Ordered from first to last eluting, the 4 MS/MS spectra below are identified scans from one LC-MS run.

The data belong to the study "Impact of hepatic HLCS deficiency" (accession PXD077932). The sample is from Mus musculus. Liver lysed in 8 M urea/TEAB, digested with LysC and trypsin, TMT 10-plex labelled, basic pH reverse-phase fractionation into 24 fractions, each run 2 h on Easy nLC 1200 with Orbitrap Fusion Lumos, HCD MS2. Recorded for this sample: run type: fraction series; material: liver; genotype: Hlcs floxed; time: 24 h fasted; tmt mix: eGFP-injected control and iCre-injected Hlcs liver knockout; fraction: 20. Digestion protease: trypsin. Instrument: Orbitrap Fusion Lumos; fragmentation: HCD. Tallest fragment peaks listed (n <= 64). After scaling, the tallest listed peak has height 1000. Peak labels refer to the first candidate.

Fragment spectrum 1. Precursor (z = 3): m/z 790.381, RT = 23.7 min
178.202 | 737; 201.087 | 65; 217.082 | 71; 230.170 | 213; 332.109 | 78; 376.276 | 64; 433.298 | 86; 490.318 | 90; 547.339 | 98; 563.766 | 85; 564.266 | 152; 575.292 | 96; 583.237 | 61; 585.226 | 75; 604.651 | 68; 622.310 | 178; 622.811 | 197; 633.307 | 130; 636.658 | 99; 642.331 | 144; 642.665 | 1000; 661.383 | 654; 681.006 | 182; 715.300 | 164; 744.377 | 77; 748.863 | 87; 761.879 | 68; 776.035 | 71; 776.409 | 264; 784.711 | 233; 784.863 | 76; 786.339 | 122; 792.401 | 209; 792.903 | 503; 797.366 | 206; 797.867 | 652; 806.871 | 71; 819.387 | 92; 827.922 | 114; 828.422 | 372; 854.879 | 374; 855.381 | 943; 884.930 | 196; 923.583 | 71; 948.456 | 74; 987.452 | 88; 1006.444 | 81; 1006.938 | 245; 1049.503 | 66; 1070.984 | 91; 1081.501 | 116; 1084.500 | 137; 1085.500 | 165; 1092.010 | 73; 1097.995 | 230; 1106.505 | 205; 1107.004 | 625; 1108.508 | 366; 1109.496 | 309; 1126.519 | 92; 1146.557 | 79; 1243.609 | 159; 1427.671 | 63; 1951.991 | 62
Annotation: 201.09 (b2), 230.17 (tag ion), 332.11 (internal SED), 376.28 (y1), 433.30 (y2), 490.32 (y3), 547.34 (y4), 563.77 (b10^2+), 583.24 (internal PPTGDD), 622.31 (y12^2+), 622.81 (y12^2+ isotope), 661.38 (y6), 715.30 (b6), 776.41 (y7), 784.71 (prec-17^3+), 786.34 (b7), 792.40 (y15^2+), 797.37 (b15^2+), 827.92 (y16^2+), 854.88 (b16^2+), 948.46 (y9), 1049.50 (y10), 1108.51 (b10-18), 1109.50 (b10-17), 1126.52 (b10), 1146.56 (y11), 1243.61 (y12)
Possible peptides: {"(ac)-ASEDNRAPSRPPTGDDGGGGGK(tmt)": "99%"}
Observed mass: 2368.121 Da

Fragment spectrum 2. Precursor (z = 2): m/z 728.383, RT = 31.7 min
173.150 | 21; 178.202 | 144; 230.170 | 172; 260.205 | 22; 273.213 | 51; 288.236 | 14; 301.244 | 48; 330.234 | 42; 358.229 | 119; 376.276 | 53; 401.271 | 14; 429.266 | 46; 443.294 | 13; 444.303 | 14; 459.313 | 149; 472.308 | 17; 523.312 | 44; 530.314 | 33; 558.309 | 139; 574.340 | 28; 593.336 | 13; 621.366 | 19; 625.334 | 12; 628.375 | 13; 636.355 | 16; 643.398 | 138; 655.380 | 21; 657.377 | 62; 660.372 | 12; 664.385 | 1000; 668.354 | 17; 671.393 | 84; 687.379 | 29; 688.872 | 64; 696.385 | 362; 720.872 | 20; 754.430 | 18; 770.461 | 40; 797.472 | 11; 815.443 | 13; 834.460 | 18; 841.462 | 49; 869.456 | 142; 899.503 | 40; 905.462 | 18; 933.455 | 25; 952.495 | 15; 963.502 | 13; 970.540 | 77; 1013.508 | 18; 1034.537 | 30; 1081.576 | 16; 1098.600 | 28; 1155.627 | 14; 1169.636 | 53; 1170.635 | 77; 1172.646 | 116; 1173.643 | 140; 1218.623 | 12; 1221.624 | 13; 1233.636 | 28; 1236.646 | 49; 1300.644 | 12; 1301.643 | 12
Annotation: 230.17 (tag ion), 330.23 (a1), 358.23 (b1), 376.28 (y1), 401.27 (a2), 429.27 (b2), 459.31 (y2-64), 523.31 (y2), 530.31 (a3), 558.31 (b3), 574.34 (y3-64), 643.40 (a4), 671.39 (b4), 696.39 (prec-64^2+), 754.43 (b5-64), 834.46 (y5-64), 869.46 (b6-64), 905.46 (a6), 933.46 (b6), 963.50 (y6-64), 1034.54 (y7-64)
Possible peptides: {"(tmt)-QAEIM(ox)DM(ox)K(tmt)": "90%"}
Observed mass: 1454.751 Da

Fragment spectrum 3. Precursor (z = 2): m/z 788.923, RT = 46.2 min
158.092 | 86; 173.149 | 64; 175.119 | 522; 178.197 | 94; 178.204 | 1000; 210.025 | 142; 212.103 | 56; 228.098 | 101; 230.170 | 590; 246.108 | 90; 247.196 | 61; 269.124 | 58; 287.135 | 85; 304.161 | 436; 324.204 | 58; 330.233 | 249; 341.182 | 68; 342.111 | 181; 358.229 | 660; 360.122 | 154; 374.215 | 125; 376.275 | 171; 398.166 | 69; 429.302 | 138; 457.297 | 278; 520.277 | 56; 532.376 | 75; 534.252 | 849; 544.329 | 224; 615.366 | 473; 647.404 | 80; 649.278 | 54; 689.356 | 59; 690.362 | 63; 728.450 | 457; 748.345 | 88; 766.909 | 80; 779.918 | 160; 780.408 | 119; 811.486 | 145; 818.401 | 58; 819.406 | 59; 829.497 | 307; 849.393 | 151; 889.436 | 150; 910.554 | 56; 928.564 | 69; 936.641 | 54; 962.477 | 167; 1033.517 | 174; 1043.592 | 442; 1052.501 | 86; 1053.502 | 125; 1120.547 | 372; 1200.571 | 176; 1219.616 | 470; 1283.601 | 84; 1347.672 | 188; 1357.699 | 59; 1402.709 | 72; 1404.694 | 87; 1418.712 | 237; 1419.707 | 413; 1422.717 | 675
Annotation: 158.09 (y1-17), 175.12 (y1), 230.17 (tag ion), 287.14 (y2-17), 304.16 (y2), 330.23 (a1), 358.23 (b1), 429.30 (a2), 457.30 (b2), 534.25 (y4), 544.33 (b3), 615.37 (b4), 649.28 (y5), 728.45 (b5), 748.35 (y6), 779.92 (prec-18^2+), 780.41 (prec-17^2+), 811.49 (b6-18), 829.50 (b6), 849.39 (y7), 910.55 (b7-18), 928.56 (b7), 962.48 (y8), 1033.52 (y9), 1043.59 (b8), 1120.55 (y10), 1219.62 (y11)
Possible peptides: {"(tmt)-QVSALTVDTEER": "99%"}
Observed mass: 1575.831 Da

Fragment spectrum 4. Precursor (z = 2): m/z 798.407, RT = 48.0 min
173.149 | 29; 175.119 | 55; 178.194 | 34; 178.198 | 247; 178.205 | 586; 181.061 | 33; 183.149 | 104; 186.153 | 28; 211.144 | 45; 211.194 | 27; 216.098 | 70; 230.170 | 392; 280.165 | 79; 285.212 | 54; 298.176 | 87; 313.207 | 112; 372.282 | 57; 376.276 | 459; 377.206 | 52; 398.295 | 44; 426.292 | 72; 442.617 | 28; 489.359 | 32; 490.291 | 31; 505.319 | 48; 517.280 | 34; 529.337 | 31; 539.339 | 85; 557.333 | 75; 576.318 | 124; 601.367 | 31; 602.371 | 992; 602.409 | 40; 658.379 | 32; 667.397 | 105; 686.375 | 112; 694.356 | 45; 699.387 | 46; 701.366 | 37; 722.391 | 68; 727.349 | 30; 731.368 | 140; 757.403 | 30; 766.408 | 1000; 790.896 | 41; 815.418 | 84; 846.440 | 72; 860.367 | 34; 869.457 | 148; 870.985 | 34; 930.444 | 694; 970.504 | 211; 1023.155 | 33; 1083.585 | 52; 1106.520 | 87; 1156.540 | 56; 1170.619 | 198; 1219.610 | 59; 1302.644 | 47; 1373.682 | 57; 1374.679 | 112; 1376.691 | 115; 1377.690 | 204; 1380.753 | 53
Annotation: 230.17 (tag ion), 376.28 (y1), 377.21 (b1), 426.29 (b2-64), 490.29 (b2), 505.32 (y2), 557.33 (b3-64), 602.37 (y3), 686.38 (b4-64), 699.39 (y4-18), 766.41 (prec-64^2+), 815.42 (b5-64), 846.44 (y5), 930.44 (b6-64), 1106.52 (y7), 1156.54 (b8-64), 1219.61 (y8)
Possible peptides: {"(tmt)-M(ox)LMEEDPEK(tmt)": "99%"}
Observed mass: 1594.799 Da